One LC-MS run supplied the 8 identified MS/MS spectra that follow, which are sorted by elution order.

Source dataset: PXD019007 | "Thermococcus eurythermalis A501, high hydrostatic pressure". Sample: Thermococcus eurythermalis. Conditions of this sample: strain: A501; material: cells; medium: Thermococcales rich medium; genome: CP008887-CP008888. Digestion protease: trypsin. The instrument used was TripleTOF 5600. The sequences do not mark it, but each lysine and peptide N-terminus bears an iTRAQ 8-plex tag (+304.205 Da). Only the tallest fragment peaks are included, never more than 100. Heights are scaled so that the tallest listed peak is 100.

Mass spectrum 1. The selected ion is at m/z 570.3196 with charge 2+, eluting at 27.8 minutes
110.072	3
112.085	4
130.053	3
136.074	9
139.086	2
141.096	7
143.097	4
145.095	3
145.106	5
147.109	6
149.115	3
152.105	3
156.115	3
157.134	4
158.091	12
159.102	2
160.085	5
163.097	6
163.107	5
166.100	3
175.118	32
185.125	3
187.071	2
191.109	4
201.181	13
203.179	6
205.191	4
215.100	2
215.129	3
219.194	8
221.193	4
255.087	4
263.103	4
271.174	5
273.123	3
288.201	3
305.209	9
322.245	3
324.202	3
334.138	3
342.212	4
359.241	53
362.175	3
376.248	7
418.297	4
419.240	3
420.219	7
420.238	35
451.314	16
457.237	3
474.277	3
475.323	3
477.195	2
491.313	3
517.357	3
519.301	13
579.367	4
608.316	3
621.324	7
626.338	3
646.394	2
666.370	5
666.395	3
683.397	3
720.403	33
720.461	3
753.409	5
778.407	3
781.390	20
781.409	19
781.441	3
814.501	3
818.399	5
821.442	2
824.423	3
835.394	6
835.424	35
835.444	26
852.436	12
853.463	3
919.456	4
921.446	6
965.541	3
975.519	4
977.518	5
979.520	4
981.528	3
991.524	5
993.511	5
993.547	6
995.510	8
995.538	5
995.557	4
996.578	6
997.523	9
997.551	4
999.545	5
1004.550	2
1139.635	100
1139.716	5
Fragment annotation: 175.12 is y1 | 288.20 is y2 | 359.24 is y3 | 621.32 is y5 | 720.40 is y6 | 420.24 is b1 | 519.30 is b2 | 666.37 is b3 | 781.41 is b4 | 852.44 is b5 | 965.54 is b6 | 158.09 is y1-NH3 | 271.17 is y2-NH3 | 342.21 is y3-NH3 | 457.24 is y4-NH3 | 491.31 is a2 | 753.41 is a4 | 1139.64 is p | 334.14 is int FDA | 112.09 is imm. R-NH3 | 305.21 is cleaved tag
Candidate: DVFDALR (confidence 99%)
Modified residues: only the fixed ones; Molecular formula: C44[13C]7H82N13[15N]O15

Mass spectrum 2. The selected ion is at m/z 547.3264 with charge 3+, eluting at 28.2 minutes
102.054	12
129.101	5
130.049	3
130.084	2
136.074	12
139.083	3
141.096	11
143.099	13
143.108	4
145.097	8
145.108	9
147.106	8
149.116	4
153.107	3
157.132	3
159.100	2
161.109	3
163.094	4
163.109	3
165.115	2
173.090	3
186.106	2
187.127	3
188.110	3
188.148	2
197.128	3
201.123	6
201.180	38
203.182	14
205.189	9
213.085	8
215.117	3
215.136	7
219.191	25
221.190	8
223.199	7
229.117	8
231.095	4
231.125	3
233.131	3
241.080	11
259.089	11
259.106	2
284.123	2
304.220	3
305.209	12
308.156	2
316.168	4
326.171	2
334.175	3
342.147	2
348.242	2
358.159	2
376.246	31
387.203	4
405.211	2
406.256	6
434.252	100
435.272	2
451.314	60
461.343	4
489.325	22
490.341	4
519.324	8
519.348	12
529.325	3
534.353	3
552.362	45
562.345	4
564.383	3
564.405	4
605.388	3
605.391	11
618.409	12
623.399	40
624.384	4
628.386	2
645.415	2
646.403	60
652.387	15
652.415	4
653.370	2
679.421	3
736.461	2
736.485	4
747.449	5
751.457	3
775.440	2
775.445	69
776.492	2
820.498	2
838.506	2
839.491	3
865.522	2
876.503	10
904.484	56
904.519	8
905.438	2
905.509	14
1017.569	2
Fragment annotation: 451.31 is y1 | 552.36 is y2 | 623.40 is y3 | 736.49 is y4 | 865.52 is y5 | 434.25 is b1 | 646.40 is b3 | 775.45 is b4 | 904.48 is b5 | 1017.57 is b6 | 534.35 is y2-H2O | 605.39 is y3-H2O | 529.33 is b2-H2O | 628.39 is b3-H2O | 406.26 is a1 | 618.41 is a3 | 747.45 is a4 | 145.10 is int AT-CO | 173.09 is int AT | 201.12 is int VE-CO | 229.12 is int VE | 231.10 is int EE-CO | 241.08 is int EE-H2O | 259.09 is int EE | 358.16 is int VEE | 102.05 is imm. E | 305.21 is cleaved tag
Candidate: ELVEEIATK (confidence 99%)
Modified residues: only the fixed ones; Molecular formula: C59[13C]14H126N16[15N]2O23

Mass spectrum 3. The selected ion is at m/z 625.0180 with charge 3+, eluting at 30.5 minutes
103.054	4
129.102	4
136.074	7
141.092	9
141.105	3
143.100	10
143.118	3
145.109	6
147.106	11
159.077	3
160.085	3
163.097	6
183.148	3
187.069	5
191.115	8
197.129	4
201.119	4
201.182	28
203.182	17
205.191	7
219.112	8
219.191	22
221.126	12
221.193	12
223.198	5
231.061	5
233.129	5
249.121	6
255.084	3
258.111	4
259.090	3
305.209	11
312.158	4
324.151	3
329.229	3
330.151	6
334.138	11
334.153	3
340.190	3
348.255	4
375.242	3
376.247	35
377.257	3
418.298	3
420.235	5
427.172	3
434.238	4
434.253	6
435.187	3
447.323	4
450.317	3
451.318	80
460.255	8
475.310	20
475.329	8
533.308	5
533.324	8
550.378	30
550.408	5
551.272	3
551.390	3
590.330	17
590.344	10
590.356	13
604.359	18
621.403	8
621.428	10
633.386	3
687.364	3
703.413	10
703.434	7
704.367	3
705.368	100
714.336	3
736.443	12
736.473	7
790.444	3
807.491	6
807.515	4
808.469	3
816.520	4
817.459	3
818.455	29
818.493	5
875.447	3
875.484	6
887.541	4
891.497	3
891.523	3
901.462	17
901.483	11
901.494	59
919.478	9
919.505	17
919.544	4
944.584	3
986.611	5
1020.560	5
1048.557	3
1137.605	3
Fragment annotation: 451.32 is y1 | 550.38 is y2 | 621.43 is y3 | 736.44 is y4 | 807.49 is y5 | 376.25 is b1 | 475.31 is b2 | 590.34 is b3 | 705.37 is b4 | 818.46 is b5 | 919.51 is b6 | 1137.61 is b8 | 687.36 is b4-H2O | 901.49 is b6-H2O | 1048.56 is b7-H2O | 348.26 is a1 | 447.32 is a2 | 159.08 is int AD-CO | 187.07 is int AD | 219.11 is int FA | 221.13 is int TF-CO | 231.06 is int DD | 249.12 is int TF | 334.14 is int FAD | 435.19 is int TFAD | 305.21 is cleaved tag
Candidate: AVDDLTFADAVK (confidence 99%)
Modified residues: only the fixed ones; Molecular formula: C70[13C]14H137N19[15N]2O26

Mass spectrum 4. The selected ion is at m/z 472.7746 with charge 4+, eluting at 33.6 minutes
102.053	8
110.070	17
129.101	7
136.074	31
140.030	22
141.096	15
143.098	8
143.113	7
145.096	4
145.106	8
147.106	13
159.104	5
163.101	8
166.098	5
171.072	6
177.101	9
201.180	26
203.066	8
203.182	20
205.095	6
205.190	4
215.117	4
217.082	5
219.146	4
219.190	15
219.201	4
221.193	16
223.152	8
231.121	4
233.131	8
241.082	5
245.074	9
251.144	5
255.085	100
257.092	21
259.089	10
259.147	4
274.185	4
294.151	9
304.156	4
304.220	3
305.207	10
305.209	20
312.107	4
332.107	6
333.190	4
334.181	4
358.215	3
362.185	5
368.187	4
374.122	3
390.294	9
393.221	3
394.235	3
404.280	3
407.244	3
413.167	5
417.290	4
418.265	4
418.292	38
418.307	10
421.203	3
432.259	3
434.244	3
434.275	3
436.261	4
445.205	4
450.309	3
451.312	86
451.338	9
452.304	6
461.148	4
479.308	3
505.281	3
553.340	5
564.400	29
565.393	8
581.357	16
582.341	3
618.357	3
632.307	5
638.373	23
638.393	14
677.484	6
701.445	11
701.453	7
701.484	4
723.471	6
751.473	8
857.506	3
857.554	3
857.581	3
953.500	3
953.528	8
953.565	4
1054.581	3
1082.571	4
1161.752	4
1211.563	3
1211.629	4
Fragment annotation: 451.31 is y1 | 564.40 is y2 | 677.48 is y3 | 418.29 is b1 | 581.36 is b2 | 638.37 is b3 | 751.47 is b4 | 953.53 is b6 | 1082.57 is b7 | 1211.63 is b8 | 390.29 is a1 | 723.47 is a4 | 332.11 is int SDE | 461.15 is int SDEE | 136.07 is imm. Y | 305.21 is cleaved tag
Candidate: LYGLSDEELIK (confidence 99%)
Modified residues: only the fixed ones; Molecular formula: C72[13C]14H142N18[15N]2O26

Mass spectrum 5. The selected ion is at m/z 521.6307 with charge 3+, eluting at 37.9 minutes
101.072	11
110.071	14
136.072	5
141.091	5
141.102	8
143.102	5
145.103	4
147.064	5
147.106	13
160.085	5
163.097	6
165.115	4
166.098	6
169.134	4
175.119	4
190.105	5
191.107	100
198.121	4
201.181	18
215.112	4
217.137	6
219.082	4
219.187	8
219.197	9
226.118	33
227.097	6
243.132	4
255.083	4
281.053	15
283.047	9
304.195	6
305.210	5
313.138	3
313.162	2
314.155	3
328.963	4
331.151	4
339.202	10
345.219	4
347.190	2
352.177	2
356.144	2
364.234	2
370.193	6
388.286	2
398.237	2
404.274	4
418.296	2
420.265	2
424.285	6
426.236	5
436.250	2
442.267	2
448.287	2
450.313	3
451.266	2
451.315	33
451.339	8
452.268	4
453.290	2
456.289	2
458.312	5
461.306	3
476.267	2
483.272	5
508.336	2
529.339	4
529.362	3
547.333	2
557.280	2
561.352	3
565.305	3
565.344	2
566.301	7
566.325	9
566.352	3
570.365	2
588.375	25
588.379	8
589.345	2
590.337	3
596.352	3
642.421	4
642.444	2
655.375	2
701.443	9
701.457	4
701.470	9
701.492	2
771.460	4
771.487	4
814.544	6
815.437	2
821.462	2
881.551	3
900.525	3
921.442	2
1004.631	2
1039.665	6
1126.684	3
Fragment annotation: 175.12 is y1 | 345.22 is y3 | 458.31 is y4 | 529.34 is y5 | 642.42 is y6 | 771.46 is y7 | 900.53 is y8 | 566.33 is b2 | 215.11 is y2-NH3 | 424.29 is a1 | 305.21 is cleaved tag
Candidate: FNPEELALLGR (confidence 90%)
Modified residues: only the fixed ones; Molecular formula: C64[13C]7H115N18[15N]O20

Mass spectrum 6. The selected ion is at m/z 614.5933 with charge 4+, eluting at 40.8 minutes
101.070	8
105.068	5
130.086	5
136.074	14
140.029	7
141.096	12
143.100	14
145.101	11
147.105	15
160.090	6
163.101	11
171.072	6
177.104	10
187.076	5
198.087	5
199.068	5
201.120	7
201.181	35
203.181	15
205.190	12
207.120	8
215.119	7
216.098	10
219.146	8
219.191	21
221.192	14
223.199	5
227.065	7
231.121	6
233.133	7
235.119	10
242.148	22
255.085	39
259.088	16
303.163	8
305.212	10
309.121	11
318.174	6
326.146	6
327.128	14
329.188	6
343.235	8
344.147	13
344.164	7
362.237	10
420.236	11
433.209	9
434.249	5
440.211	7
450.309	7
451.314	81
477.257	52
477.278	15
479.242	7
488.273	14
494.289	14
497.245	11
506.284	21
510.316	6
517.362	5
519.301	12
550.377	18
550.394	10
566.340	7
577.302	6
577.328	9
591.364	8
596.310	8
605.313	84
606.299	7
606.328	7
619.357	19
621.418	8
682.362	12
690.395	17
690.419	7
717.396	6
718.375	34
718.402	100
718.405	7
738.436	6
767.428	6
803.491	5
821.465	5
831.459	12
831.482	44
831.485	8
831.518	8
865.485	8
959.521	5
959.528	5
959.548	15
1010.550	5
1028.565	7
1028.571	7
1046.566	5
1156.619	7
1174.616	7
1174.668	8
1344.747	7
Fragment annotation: 451.31 is y1 | 550.39 is y2 | 621.42 is y3 | 865.49 is y5 | 362.24 is b1 | 477.26 is b2 | 605.31 is b3 | 718.41 is b4 | 831.49 is b5 | 959.55 is b6 | 1046.57 is b7 | 1174.62 is b8 | 1344.75 is b10 | 1028.57 is b7-H2O | 1156.62 is b8-H2O | 577.33 is a3 | 803.49 is a5 | 101.07 is imm. Q | 305.21 is cleaved tag
Candidate: GDQLLQSQLGFVEDAVK (confidence 99%)
Modified residues: only the fixed ones; Molecular formula: C95[13C]14H179N27[15N]2O34

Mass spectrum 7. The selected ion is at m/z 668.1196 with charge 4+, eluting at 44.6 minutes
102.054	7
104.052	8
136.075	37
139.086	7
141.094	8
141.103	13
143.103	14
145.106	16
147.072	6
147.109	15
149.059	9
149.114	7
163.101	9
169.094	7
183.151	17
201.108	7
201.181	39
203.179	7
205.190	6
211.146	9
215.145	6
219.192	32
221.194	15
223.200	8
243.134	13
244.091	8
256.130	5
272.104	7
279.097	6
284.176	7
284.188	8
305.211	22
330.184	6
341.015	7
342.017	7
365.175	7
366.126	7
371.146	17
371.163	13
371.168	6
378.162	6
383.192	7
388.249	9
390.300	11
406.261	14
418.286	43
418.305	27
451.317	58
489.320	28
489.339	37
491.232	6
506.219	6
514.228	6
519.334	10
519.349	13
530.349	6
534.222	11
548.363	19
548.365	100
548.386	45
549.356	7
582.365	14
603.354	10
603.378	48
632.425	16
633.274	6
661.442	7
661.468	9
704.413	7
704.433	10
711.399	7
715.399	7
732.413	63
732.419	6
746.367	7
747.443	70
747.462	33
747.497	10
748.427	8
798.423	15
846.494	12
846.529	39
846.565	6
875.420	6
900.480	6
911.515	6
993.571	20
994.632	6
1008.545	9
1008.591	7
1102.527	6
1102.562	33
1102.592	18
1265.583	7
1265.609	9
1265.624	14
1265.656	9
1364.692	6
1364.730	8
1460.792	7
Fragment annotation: 451.32 is y1 | 548.37 is y2 | 661.47 is y3 | 418.31 is b1 | 489.34 is b2 | 603.38 is b3 | 732.42 is b4 | 1102.56 is b8 | 1265.62 is b9 | 1364.69 is b10 | 715.40 is b4-NH3 | 390.30 is a1 | 256.13 is int PAS | 366.13 is int SDY | 534.22 is int PASDY | 102.05 is imm. E | 104.05 is imm. M | 136.08 is imm. Y | 305.21 is cleaved tag
Candidate: LANEPASDYVIELGTMLPK (confidence 99%)
Modified residues: only the fixed ones; Molecular formula: C106[13C]14H197N27[15N]2O36S

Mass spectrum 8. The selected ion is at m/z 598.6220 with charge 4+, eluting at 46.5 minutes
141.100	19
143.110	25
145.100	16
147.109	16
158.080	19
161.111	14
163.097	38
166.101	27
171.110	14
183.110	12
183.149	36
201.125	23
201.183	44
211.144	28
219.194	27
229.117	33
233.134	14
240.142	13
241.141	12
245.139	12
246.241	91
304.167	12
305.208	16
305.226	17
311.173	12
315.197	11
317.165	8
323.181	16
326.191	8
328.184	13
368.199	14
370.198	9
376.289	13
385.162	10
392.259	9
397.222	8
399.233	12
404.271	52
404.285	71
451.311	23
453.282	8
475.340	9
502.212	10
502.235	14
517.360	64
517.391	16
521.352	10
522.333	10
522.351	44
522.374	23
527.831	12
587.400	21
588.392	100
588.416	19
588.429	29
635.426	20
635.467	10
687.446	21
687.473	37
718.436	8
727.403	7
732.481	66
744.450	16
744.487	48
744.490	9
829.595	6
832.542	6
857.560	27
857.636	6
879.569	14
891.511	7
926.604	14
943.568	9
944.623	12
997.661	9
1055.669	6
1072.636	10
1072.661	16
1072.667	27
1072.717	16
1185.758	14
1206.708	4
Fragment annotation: 451.31 is y1 | 522.35 is y2 | 732.48 is y4 | 879.57 is y5 | 404.29 is b1 | 517.36 is b2 | 588.39 is b3 | 687.47 is b4 | 744.49 is b5 | 857.56 is b6 | 944.62 is b7 | 1072.67 is b9 | 1185.76 is b10 | 926.60 is b7-H2O | 376.29 is a1 | 328.18 is int VEV
Candidate: VLAVGLSAGIVEVFPIAK (confidence 99%)
Modified residues: only the fixed ones; Molecular formula: C99[13C]14H191N25[15N]2O28